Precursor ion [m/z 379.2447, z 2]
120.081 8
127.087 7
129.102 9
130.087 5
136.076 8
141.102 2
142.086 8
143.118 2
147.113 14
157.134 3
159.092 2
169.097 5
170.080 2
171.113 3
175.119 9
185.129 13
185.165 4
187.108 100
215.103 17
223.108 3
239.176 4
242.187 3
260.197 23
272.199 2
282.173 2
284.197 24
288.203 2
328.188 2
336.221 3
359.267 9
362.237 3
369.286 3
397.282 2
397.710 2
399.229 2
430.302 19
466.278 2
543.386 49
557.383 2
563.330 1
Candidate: DVLAVIK
Chance of being right: 0.95
Molecular formula: C35H64N8O10
Backbone bonds with an ion: 5 of 6
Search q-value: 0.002
From protein: Membrane-associated guanylate kinase, WW and PDZ domain-containing protein 2 (MAGI2, Q86UL8)
Taxon: Homo sapiens
Observed mass: 756.475 Da
Stretches of unproven order: D1-V2
Marked peaks:
| m/z | ion |
|---|---|
| 147.113 | y1+ |
| 260.197 | y2+ |
| 359.267 | y3+ |
| 430.302 | y4+ |
| 543.386 | y5+ |
| 272.199 | y5++ |
| 215.103 | b2+ |
| 328.188 | b3+ |
| 399.229 | b4+ |
| 129.102 | y1-H2O+ |
| 130.087 | y1-NH3+ |
| 242.187 | y2-H2O+ |
| 187.108 | a2+ |
| 143.118 | int(AV-CO) |
| 157.134 | int(LA-CO) |
| 171.113 | int(AV) |
| 185.129 | int(LA) |
| 284.197 | int(VLA) |
| 397.282 | int(LAVI) |

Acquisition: The origin of the sample is Homo sapiens. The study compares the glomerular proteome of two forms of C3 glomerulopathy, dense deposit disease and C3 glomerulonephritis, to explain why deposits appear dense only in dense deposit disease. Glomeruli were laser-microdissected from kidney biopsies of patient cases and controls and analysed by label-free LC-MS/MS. Sample conditions: material: laser-microdissected glomeruli (FFPE kidney biopsy). The proteins had been digested by trypsin.